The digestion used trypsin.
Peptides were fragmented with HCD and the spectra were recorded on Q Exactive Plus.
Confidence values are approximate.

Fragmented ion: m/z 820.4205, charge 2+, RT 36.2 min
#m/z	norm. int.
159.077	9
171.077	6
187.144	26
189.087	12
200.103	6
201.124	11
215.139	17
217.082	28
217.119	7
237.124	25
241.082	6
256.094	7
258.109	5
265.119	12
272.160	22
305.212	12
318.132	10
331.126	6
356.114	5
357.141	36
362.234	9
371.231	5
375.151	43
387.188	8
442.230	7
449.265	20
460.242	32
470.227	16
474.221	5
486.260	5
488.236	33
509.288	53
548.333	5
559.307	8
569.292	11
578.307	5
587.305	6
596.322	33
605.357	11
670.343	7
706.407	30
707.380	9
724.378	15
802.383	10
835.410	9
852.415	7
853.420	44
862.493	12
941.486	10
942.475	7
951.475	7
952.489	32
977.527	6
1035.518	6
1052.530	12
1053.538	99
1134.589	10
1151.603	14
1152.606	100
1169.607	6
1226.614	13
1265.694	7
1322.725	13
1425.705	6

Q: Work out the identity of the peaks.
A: int(TG) = 159.077, a2+ = 189.087, int(VT) = 201.124, b2+ = 217.082, int(EQ) = 258.109, int(TGI) = 272.160, b3+ = 318.132, b4-H2O+ = 357.141, int(TGIV) = 371.231, b4+ = 375.151, int(DTGI) = 387.188, a5+ = 460.242, b5-H2O+ = 470.227, b5+ = 488.236, y5+ = 509.288, a6+ = 559.307, b6-H2O+ = 569.292, y6-H2O+ = 578.307, b6+ = 587.305, y6+ = 596.322, b7-H2O+ = 670.343, y7+ = 724.378, y8-H2O+ = 835.410, y8+ = 853.420, y9+ = 952.489, y10-H2O+ = 1035.518, y10+ = 1053.538, y11-H2O+ = 1134.589, y11+ = 1152.606, y12+ = 1265.694, y13+ = 1322.725

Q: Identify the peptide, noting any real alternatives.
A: TDTGIVTVEQSPSSSK(+4.03) (almost certain)

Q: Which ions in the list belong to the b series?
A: b2, b3, b4, b5 and b6.

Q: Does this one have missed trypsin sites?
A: There are none.

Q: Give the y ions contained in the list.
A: y5, y6, y7, y8, y9, y10, y11, y12 and y13.

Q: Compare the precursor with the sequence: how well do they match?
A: The expected m/z is 820.4198, making the error +0.9 ppm.